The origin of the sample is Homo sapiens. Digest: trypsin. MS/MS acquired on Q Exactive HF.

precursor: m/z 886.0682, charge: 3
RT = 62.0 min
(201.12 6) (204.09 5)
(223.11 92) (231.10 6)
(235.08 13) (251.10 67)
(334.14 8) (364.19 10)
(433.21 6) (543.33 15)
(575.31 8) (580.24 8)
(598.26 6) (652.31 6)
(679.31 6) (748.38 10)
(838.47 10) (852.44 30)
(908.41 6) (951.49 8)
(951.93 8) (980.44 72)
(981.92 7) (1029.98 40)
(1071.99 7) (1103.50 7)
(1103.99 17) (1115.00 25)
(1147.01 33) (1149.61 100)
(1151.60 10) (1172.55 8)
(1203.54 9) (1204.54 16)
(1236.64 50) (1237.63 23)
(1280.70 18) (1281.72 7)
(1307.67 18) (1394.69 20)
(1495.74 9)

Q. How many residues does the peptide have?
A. Residues: 23.

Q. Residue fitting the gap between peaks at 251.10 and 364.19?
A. The peaks are 113.09 apart, matching leucine or isoleucine (L/I) with residue mass 113.08.

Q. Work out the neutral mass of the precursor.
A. 2655.183 Da. Working: subtract the proton mass 1.00728 from the m/z, then multiply by 3.

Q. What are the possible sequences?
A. SYLSM[Oxidation]VGSC[Carbamidomethyl]C[Carbamidomethyl]TSASPTVC[Carbamidomethyl]FLKER, near certain

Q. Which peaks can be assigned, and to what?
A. 201.12 internal-LS, 223.11 a2, 235.08 internal-SM[Oxidation], 251.10 b2, 334.14 internal-SM[Oxidation]V, 364.19 b3, 433.21 b4-H2O, 575.31 y9 2+, 580.24 b5-H2O, 598.26 b5, 679.31 b6-H2O, 748.38 y13 2+, 852.44 y6, 908.41 y15 2+, 951.49 y7, 951.93 y16 2+, 980.44 y17 2+, 1029.98 y18 2+, 1103.50 y19 2+, 1115.00 y20-CH4SO 2+, 1147.01 y20 2+, 1149.61 y9, 1203.54 y21 2+, 1236.64 y10, 1307.67 y11, 1394.69 y12, 1495.74 y13

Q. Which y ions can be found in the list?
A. y6, y7, y9, y10, y11, y12, y13, y15, y16, y17, y18, y19, y20 and y21.